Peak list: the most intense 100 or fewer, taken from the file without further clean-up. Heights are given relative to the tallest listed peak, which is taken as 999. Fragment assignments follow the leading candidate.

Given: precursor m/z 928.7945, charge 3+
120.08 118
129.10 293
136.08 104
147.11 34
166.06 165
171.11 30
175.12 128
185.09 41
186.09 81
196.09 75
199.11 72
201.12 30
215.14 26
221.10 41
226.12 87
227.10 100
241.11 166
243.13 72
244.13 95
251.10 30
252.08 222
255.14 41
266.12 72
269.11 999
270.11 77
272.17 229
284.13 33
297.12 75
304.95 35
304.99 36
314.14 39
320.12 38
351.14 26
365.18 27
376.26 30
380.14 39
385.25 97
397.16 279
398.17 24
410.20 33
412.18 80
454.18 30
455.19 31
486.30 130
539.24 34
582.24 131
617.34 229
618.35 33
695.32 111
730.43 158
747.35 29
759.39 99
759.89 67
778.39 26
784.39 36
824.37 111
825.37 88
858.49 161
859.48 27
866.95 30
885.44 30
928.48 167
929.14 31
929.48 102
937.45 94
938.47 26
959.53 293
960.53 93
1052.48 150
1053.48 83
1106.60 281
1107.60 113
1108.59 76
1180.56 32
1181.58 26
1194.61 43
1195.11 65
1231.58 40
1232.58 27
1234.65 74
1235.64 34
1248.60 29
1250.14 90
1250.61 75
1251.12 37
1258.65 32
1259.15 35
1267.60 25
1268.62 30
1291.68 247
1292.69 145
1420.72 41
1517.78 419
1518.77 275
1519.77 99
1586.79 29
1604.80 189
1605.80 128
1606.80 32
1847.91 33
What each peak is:
* 175.12 = y(1)
* 272.17 = y(2)
* 385.25 = y(3)
* 486.30 = y(4)
* 617.34 = y(5)
* 730.43 = y(6)
* 858.49 = y(7)
* 959.53 = y(8)
* 1106.60 = y(9)
* 1234.65 = y(10)
* 1291.68 = y(11)
* 1420.72 = y(12)
* 1517.78 = y(13)
* 759.39 = y(13)(2+)
* 1604.80 = y(14)
* 866.95 = y(15)(2+)
* 1847.91 = y(16)
* 1194.61 = y(21)(2+)
* 1258.65 = y(22)(2+)
* 269.11 = b(2)
* 397.16 = b(3)
* 454.18 = b(4)
* 582.24 = b(5)
* 695.32 = b(6)
* 824.37 = b(7)
* 937.45 = b(8)
* 1052.48 = b(9)
* 1180.56 = b(10)
* 1267.60 = b(11)
* 747.35 = b(13)(2+)
* 255.14 = y(2)-NH3
* 1586.79 = y(14)-H2O
* 1250.14 = y(22)-NH3(2+)
* 251.10 = b(2)-H2O
* 380.14 = b(3)-NH3
* 1248.60 = b(22)-NH3(2+)
* 241.11 = a(2)
* 185.09 = int. SP
* 186.09 = int. QG
* 199.11 = int. PE-CO
* 215.14 = int. TL
* 227.10 = int. PE
* 243.13 = int. LE
* 244.13 = int. DK
* 266.12 = int. HQ
* 314.14 = int. QGQ
* 412.18 = int. PEGQ
* 120.08 = F immonium
* 270.11 = b(2) M+1
* 398.17 = b(3) M+1
* 618.35 = y(5) M+1
* 759.89 = y(13)(2+) M+1
* 825.37 = b(7) M+1
* 859.48 = y(7) M+1
* 960.53 = y(8) M+1
* 1053.48 = b(9) M+1
* 1107.60 = y(9) M+1
* 1108.59 = y(9) M+2
* 1195.11 = y(21)(2+) M+1
* 1259.15 = y(22)(2+) M+1
* 1292.69 = y(11) M+1
* 1518.77 = y(13) M+1
* 1519.77 = y(13) M+2
* 1605.80 = y(14) M+1
* 1606.80 = y(14) M+2
Best match: MHQGQLEIDKSPEGQFTQLMTLPR (almost certain, 99%)
PTMs: none
Error: -4.2 ppm
Share of listed intensity explained: 78%
Backbone bonds with an ion: 22 of 23
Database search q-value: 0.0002
Order not shown by the fragments: M1-H2

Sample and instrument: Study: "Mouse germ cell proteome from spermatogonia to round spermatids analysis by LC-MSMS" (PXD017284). The sample comes from Mus musculus. Conditions of this sample: material: male germ cells; fraction: fraction 4. Proteins were subjected to digestion with trypsin. Fragmentation was carried out by HCD, with Q Exactive HF as the instrument.